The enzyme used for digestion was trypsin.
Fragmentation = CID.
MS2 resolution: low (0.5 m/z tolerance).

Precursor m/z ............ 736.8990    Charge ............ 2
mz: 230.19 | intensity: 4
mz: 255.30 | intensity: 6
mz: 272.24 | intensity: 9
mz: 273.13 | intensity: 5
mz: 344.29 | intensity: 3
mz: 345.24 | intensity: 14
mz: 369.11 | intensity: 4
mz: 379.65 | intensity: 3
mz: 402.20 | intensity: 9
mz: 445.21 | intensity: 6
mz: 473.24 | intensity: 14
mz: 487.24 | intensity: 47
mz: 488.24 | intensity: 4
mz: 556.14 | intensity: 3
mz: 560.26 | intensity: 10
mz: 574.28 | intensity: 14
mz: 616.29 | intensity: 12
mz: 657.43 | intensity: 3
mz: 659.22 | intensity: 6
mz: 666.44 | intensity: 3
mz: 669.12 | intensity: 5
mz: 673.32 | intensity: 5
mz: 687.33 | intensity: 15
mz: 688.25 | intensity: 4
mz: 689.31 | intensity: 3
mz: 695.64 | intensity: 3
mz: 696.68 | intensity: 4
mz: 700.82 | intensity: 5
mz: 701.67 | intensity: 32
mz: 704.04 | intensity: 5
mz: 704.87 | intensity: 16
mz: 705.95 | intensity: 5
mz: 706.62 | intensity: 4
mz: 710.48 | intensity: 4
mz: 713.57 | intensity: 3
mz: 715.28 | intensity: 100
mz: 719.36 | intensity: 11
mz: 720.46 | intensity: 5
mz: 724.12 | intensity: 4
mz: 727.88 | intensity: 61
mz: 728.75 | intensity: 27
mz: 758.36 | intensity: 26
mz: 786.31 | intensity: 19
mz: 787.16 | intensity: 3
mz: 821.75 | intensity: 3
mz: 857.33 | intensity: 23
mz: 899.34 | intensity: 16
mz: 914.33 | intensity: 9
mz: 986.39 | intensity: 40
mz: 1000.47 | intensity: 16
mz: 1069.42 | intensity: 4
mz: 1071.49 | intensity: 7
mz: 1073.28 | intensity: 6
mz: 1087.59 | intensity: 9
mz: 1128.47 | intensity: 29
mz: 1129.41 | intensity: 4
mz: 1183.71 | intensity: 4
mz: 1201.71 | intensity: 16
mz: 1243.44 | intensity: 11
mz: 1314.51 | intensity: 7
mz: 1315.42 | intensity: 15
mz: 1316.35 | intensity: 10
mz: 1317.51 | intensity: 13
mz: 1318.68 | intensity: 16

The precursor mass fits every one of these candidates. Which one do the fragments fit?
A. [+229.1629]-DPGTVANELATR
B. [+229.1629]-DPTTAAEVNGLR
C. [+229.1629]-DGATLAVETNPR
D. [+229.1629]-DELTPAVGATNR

Candidate C: [+229.1629]-DGATLAVETNPR. Matches (b and y ions) = 3 for A, 8 for B, 19 for C and 4 for D.

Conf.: 99%
Peak labels: y2 at 272.24, y4 at 487.24, y5 at 616.29, y6 at 715.28, y7 at 786.31, y8 at 899.34, y9 at 1000.47, y10 at 1071.49, y11 at 1128.47, b1 at 345.24, b2 at 402.20, b3 at 473.24, b4 at 574.28, b5 at 687.33, b6 at 758.36, b7 at 857.33, b8 at 986.39, b9 at 1087.59, b10 at 1201.71, y3-NH3 at 369.11, b4-H2O at 556.14, b9-H2O at 1069.42, a3 at 445.21, precursor-H2O 2+ at 727.88, y4 13C at 488.24, b5 13C at 688.25, y7 13C at 787.16, y11 13C at 1129.41